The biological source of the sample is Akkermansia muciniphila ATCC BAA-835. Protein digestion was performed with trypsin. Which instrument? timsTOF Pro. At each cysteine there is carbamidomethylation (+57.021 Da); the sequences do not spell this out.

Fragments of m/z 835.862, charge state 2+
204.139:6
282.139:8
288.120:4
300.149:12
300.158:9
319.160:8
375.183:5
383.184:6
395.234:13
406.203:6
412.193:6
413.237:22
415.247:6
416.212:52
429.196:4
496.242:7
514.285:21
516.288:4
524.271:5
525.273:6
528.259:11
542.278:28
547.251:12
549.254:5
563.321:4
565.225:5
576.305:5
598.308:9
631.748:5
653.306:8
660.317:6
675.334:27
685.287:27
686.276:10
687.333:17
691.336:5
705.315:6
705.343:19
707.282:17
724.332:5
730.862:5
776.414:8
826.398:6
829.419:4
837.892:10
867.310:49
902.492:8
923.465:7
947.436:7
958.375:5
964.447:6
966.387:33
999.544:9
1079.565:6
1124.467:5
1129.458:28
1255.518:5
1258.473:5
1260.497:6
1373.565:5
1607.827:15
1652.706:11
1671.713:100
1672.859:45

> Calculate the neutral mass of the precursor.
It is 1669.709 Da, since (m/z − 1.00728) × 2 gives that value.

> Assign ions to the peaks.
319.160 (y3), 416.212 (y4), 547.251 (y5), 707.282 (y6), 867.310 (y7), 966.387 (y8), 1129.458 (y9), 565.225 (y9^2), 1258.473 (y10), 300.158 (b3), 413.237 (b4), 542.278 (b5), 705.343 (b6), 964.447 (b8), 1124.467 (b9), 1255.518 (b10), 282.139 (b3-H2O), 395.234 (b4-H2O), 524.271 (b5-H2O), 687.333 (b6-H2O), 514.285 (a5)

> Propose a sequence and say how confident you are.
EGILEYVCCMPN(deam)GK (90%)

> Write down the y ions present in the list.
y3, y4, y5, y6, y7, y8, y9 and y10.

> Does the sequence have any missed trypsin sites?
Missed sites: 0.

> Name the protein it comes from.
Lipoprotein (Amuc_0524, B2UNZ2), residues 84 to 97.

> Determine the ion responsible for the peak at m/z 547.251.
m/z 547.251: y5, the last 5 residues (MPNGK), charge 1+.